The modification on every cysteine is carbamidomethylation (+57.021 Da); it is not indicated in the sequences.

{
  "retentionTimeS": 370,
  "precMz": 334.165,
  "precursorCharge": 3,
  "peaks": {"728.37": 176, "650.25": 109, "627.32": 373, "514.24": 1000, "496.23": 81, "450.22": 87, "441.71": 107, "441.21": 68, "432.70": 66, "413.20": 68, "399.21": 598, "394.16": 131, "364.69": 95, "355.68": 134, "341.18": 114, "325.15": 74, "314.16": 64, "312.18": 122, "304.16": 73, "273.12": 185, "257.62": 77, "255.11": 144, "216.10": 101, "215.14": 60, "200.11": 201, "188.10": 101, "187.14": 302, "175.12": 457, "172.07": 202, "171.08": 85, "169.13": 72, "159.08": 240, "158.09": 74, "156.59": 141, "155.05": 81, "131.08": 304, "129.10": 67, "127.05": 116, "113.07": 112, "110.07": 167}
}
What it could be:
* TGNTLDSHR [very strong]
Chemical formula: C39H65N15O16
Theoretical neutral mass: 999.4734 Da
Bonds covered: 8 of 8
Measured neutral mass: 999.473 Da
Order not fixed by the main ion series: none
Marked peaks:
175.12,y1+
312.18,y2+
156.59,y2++
399.21,y3+
200.11,y3++
514.24,y4+
257.62,y4++
627.32,y5+
314.16,y5++
728.37,y6+
364.69,y6++
450.22,y8++
159.08,b2+
273.12,b3+
158.09,y1-NH3+
496.23,y4-H2O+
355.68,y6-H2O++
413.20,y7-NH3++
441.21,y8-H2O++
441.71,y8-NH3++
255.11,b3-H2O+
131.08,a2+
172.07,internal GN
187.14,internal TL-CO
188.10,internal NT-CO
215.14,internal TL
216.10,internal NT
110.07,imm(H)

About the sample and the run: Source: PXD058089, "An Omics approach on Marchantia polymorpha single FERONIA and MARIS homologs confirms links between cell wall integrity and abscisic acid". The sample was sourced from Marchantia polymorpha. The sample: run type: fraction series; material: thallus with rhizoids; pooled conditions: Tak-1, Tak-2, Mpfer-1, Mpmri-1; extract: strong cation exchange fractionation; fraction: SCX fraction 8. Proteins were digested with trypsin. The instrument was Q Exactive Plus, and the fragmentation method was HCD.